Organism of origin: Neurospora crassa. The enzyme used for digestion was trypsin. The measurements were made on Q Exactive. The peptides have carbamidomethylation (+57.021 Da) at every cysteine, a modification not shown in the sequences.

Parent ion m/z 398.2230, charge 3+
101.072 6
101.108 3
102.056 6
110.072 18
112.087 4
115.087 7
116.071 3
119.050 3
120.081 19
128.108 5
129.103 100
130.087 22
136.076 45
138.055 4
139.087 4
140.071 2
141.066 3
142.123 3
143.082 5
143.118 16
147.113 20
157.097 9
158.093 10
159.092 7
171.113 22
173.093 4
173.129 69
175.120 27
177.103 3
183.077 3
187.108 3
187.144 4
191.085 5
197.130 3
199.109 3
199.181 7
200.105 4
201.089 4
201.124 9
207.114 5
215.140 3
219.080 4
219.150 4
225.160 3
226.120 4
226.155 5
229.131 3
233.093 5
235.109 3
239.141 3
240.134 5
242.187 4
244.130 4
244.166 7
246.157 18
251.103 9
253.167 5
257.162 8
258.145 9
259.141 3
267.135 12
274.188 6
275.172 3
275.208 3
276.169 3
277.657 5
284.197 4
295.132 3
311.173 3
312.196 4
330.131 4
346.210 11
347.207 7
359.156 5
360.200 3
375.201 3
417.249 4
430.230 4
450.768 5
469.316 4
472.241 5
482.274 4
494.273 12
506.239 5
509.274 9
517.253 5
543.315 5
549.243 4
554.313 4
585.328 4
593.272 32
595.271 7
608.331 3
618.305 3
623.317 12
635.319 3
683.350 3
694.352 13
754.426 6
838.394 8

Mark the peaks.
y1 147.113
y2 275.172
y3 346.210
y4 509.274
y7 838.394
b5 585.328
y1-H2O 129.103
y1-NH3 130.087
y2-H2O 257.162
y2-NH3 258.145
a2 199.181
imm. Q 101.072
imm. K 101.108
imm. Y 136.076

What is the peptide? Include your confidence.
ILKDDVYAQK
How sure: firm, 99%
Could also be: none in contention

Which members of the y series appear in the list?
y1, y2, y3, y4 and y7.